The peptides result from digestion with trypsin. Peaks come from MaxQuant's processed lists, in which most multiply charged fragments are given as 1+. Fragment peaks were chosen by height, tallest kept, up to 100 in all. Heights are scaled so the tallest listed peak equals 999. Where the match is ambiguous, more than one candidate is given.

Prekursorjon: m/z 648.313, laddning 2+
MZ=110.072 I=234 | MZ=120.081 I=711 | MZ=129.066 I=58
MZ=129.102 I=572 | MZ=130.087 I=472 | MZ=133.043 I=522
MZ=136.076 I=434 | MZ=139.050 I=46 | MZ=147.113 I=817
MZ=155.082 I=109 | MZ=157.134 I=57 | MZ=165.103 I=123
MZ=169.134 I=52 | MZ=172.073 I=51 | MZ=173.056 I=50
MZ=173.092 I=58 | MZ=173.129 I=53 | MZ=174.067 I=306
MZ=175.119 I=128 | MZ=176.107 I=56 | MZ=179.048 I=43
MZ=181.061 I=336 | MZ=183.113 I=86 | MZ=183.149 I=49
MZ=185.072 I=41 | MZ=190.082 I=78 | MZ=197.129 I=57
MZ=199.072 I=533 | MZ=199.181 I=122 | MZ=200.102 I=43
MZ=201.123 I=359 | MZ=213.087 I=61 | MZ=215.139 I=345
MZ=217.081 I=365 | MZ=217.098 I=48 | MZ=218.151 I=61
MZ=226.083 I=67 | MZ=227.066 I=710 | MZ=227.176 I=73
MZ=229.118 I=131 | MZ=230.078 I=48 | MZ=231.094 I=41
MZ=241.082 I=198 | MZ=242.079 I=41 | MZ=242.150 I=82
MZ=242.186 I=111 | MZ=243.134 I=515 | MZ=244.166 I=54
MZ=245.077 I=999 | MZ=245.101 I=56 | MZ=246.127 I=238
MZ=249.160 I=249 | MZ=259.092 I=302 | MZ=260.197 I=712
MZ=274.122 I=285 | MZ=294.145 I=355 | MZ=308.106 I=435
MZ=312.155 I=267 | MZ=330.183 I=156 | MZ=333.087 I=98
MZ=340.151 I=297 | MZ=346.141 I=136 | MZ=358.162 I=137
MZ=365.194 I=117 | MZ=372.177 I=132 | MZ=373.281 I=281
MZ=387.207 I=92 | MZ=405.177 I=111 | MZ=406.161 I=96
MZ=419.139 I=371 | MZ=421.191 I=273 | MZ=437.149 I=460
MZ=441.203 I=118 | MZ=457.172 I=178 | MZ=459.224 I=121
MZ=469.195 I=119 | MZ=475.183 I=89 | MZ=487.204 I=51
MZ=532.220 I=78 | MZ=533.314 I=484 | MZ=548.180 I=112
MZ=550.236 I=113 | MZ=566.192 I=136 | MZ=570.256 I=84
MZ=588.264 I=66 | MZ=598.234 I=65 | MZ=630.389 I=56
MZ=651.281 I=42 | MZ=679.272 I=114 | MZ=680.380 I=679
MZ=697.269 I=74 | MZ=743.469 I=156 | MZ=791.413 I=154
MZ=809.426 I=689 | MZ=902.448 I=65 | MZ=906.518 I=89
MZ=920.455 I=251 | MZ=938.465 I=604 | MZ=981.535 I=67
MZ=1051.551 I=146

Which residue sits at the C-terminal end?
Lysine, i.e. K.

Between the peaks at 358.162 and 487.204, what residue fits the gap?
The gap is 129.042, which matches glutamate (E), residue mass 129.043.

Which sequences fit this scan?
* EDLEEFC(cam)ILK (confidence 0.99)

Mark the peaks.
120.081 immonium F
129.102 y1-H2O
130.087 y1-NH3
133.043 immonium C(cam)
147.113 y1
199.181 int IL-CO
201.123 int DL-CO
215.139 int LE-CO
217.081 a2
227.066 b2-H2O
227.176 int IL
229.118 int DL
241.082 int EE-H2O
242.186 y2-H2O
243.134 int LE
245.077 b2
246.127 int C(cam)I-CO
259.092 int EE
260.197 y2
274.122 int C(cam)I
308.106 int FC(cam)
340.151 b3-H2O
358.162 b3
372.177 int LEE
373.281 y3
387.207 int C(cam)IL
406.161 int EEF
419.139 int EFC(cam)-H2O
421.191 int FC(cam)I
437.149 int EFC(cam)
469.195 b4-H2O
487.204 b4
533.314 y4
550.236 int EFC(cam)I
566.192 int EEFC(cam)
598.234 b5-H2O
680.380 y5
791.413 y6-H2O
809.426 y6
920.455 y7-H2O
938.465 y7
1051.551 y8